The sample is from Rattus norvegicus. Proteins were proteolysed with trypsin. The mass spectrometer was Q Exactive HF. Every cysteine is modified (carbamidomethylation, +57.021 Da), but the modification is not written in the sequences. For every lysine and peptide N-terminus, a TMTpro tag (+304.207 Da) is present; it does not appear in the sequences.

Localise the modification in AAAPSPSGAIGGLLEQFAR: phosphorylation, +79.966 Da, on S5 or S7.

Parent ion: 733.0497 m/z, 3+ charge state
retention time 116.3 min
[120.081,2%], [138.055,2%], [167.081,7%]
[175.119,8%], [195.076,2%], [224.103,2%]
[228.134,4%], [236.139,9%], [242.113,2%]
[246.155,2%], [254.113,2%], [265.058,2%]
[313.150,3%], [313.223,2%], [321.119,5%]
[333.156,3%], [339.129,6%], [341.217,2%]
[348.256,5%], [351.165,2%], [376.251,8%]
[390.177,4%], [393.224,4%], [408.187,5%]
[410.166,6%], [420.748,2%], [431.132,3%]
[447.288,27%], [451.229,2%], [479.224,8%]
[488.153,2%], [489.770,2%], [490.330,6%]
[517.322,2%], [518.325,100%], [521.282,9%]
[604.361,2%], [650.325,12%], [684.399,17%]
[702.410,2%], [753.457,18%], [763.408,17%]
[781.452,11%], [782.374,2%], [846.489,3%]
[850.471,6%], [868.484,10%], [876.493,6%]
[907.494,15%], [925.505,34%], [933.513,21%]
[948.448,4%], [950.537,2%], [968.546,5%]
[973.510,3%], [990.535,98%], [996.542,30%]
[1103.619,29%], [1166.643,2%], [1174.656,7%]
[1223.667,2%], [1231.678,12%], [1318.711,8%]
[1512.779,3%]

The fragment evidence, b5 at 782.374 and y13 at 1318.711, agrees with S5 but not with S7. Modification site S5, peptide AAAPS[+79.9663]PSGAIGGLLEQFAR.

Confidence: very high
Assigned peaks: 120.081 F immonium, 175.119 y1, 224.103 internal PSG-H2O, 228.134 internal IGG, 242.113 internal PSG, 246.155 y2, 265.058 internal PS[+79.9663], 313.150 internal PSGA, 341.217 internal IGGL, 348.256 a1, 376.251 b1, 393.224 y3, 447.288 b2, 490.330 a3, 518.325 b3, 521.282 y4, 650.325 y5, 684.399 b5-H3PO4, 763.408 y6, 781.452 b6-H3PO4, 782.374 b5, 868.484 b7-H3PO4, 876.493 y7, 925.505 b8-H3PO4, 933.513 y8, 948.448 b7-H2O, 973.510 y9-NH3, 990.535 y9, 996.542 b9-H3PO4, 1103.619 y10, 1166.643 b11-H3PO4, 1174.656 y11, 1223.667 b12-H3PO4, 1231.678 y12, 1318.711 y13